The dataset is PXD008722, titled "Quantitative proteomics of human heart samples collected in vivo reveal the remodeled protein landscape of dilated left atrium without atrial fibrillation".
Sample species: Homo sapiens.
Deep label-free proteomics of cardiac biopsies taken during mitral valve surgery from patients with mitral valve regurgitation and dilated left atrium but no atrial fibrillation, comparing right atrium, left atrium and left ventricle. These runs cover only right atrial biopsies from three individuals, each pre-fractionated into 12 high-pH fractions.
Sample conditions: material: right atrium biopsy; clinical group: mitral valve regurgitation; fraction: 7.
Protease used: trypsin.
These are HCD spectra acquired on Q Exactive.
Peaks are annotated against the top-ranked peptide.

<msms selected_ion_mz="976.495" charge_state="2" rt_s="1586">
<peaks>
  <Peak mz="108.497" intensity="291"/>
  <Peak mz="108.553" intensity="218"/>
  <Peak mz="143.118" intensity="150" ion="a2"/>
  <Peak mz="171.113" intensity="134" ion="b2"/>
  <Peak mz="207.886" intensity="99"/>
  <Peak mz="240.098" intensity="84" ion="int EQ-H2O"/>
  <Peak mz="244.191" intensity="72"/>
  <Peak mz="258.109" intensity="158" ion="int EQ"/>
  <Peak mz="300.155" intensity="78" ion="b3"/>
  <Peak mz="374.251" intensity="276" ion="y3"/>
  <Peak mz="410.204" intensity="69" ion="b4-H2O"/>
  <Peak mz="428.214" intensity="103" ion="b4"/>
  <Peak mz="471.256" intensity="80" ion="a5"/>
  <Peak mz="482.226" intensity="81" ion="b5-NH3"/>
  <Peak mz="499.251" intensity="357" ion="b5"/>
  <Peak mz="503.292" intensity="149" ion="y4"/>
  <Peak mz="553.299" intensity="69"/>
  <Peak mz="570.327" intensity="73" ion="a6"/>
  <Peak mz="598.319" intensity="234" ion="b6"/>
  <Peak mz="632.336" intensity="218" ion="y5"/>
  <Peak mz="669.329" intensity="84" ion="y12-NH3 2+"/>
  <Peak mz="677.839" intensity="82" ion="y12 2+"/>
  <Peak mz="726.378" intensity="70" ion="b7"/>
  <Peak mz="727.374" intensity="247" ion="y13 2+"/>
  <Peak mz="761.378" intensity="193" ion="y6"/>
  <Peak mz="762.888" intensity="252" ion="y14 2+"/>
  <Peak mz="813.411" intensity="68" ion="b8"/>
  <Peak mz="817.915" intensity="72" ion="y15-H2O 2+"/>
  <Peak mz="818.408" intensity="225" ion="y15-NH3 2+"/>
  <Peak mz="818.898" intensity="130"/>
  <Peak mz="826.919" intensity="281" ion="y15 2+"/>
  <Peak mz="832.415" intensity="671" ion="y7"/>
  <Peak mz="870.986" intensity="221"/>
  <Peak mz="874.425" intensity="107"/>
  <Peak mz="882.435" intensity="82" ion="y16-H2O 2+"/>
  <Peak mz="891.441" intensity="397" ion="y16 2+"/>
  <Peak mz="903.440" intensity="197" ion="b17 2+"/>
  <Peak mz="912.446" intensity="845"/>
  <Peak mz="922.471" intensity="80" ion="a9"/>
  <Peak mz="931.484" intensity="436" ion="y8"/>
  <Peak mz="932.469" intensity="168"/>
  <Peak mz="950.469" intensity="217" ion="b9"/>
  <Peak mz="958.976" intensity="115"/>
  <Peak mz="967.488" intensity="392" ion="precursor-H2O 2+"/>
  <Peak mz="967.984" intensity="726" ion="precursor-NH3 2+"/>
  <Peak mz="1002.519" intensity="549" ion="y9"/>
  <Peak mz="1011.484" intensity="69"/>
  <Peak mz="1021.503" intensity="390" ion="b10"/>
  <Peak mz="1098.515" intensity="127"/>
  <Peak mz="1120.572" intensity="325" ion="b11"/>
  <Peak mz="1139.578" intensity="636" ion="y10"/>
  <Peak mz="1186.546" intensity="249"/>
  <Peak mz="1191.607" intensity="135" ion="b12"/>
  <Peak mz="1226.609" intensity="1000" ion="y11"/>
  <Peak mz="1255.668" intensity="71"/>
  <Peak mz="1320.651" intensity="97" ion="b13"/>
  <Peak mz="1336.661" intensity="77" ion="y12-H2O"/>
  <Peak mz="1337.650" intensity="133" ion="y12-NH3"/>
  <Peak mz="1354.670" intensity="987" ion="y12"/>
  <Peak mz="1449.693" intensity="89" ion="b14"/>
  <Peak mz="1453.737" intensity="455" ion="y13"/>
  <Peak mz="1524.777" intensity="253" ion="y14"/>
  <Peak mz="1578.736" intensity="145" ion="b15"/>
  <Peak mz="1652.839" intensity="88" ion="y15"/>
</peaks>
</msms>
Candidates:
- GIEQAVQSHAVAEEEARK: very high
Modifications: none; Calculated mass: 1950.9759 Da; Intensity explained: 81%